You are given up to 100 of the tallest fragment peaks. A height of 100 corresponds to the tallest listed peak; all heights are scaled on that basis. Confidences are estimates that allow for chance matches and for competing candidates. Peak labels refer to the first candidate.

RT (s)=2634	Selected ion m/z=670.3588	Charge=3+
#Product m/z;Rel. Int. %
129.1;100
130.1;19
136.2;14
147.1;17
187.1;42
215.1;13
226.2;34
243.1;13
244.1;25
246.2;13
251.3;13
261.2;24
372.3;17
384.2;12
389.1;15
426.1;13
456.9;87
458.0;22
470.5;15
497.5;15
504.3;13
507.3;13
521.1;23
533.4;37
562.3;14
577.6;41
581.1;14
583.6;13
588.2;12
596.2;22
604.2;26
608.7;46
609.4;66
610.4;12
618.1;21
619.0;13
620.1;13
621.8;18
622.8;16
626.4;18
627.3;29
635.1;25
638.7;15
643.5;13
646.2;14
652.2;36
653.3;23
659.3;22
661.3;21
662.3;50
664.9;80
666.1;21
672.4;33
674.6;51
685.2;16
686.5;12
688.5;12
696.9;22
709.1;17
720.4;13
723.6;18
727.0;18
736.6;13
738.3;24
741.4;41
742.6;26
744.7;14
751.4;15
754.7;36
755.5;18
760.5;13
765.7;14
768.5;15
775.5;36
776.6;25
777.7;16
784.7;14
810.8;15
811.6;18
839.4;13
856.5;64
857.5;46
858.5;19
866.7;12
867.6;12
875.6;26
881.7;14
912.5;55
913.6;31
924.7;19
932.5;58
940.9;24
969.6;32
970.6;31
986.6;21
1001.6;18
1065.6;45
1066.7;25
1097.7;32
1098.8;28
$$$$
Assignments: 129.1 [a1 or y1-H2O], 147.1 [y1], 261.2 [y2], 372.3 [y3-NH3], 384.2 [b3], 389.1 [y3], 456.9 [y7 2+], 521.1 [y8 2+], 577.6 [y9 2+], 618.1 [b10 2+], 626.4 [b5], 635.1 [y10 2+], 662.3 [y5], 674.6 [b11 2+], 741.4 [b6], 754.7 [b12 2+], 775.5 [y6], 856.5 [b7], 857.5 [b7 isotope], 912.5 [y7], 913.6 [y7 isotope], 969.6 [b8], 1097.7 [b9]
Ranking:
- RQVLEDDLKHLC[Carbamidomethyl]IQNK, 0.99
Mods: carbamidomethylation on C12 | Theoretical neutral mass: 2008.0524 Da | Error: +1.1 ppm | Cleavages seen: 12 of 15 | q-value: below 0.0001 | Precursor neutral mass: 2008.055 Da

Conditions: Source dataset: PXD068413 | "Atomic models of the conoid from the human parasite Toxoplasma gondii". Taxonomy: Toxoplasma gondii. Peptides were generated by digestion with trypsin. Spectra from Orbitrap Eclipse. Fragment m/z values are accurate only to about 0.5.